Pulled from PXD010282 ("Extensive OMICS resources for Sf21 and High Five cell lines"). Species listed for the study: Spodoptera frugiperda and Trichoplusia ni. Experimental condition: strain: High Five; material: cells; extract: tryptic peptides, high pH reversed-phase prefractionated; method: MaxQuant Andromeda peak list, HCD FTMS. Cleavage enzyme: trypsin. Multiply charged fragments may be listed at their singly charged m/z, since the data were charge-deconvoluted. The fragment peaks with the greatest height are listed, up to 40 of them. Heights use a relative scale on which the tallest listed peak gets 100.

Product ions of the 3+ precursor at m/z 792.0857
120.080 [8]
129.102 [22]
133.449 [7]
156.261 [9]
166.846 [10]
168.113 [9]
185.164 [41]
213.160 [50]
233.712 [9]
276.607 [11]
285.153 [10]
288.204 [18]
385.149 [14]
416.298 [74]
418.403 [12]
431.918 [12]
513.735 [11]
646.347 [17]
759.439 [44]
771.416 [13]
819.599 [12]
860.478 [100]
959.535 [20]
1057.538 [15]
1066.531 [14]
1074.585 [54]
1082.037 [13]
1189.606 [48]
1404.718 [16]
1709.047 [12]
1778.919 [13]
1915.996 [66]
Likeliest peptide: VLVM[+15.9949]HGGLFSKDDVTLDDIRK
Estimated confidence: almost certain
Formula: C104H172N28O33S | Mass error: -0.4 ppm | Explained intensity: 75% | Backbone bonds with an ion: 12 of 20 | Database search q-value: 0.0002 | Stretches of unproven order: V1-L2, V3-M4, G6-F9, I19-K21
What each peak is: 120.080 = immonium F; 129.102 = y1-H2O; 185.164 = a2; 213.160 = b2; 416.298 = y3; 646.347 = y5; 759.439 = y6; 860.478 = y7; 959.535 = y8; 1057.538 = b10; 1074.585 = y9; 1189.606 = y10; 1404.718 = y12; 1778.919 = y16; 1915.996 = y17